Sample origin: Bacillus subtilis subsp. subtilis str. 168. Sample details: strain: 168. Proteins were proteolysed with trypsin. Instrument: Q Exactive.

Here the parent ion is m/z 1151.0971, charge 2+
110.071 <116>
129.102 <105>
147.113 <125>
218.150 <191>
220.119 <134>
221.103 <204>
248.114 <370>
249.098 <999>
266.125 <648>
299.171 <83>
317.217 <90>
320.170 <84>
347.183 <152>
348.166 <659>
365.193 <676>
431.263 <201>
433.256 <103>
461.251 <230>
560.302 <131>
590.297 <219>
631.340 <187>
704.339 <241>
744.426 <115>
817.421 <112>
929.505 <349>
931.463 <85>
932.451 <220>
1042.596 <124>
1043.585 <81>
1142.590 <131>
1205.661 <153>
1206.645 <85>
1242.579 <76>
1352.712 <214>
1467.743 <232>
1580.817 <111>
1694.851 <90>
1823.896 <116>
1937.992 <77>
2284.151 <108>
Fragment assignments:
m/z 147.113: y1
m/z 218.150: y2
m/z 317.217: y3
m/z 431.263: y4
m/z 560.302: y5
m/z 631.340: y6
m/z 744.426: y7
m/z 929.505: y9
m/z 1042.596: y10
m/z 1205.661: y11
m/z 1352.712: y12
m/z 1467.743: y13
m/z 1580.817: y14
m/z 1694.851: y15
m/z 1823.896: y16
m/z 266.125: b2
m/z 365.193: b3
m/z 129.102: y1-H2O
m/z 248.114: b2-H2O
m/z 249.098: b2-NH3
m/z 347.183: b3-H2O
m/z 348.166: b3-NH3
m/z 461.251: b4-NH3
m/z 590.297: b5-NH3
m/z 704.339: b6-NH3
m/z 817.421: b7-NH3
m/z 931.463: b8-H2O
m/z 932.451: b8-NH3
m/z 1242.579: b10-NH3
m/z 1142.590: precursor-NH3²⁺
m/z 299.171: LGQ internal
m/z 110.071: imm(H)
Interpretation: QHVLENLDFYLGQLAENVAK (0.99)
Modifications: none; Formula: C104H161N27O32; Error: -0.2 ppm; Bonds covered: 17 of 19; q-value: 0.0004; Organism: Bacillus subtilis; Order taken from the database: Q1-H2, G12-Q13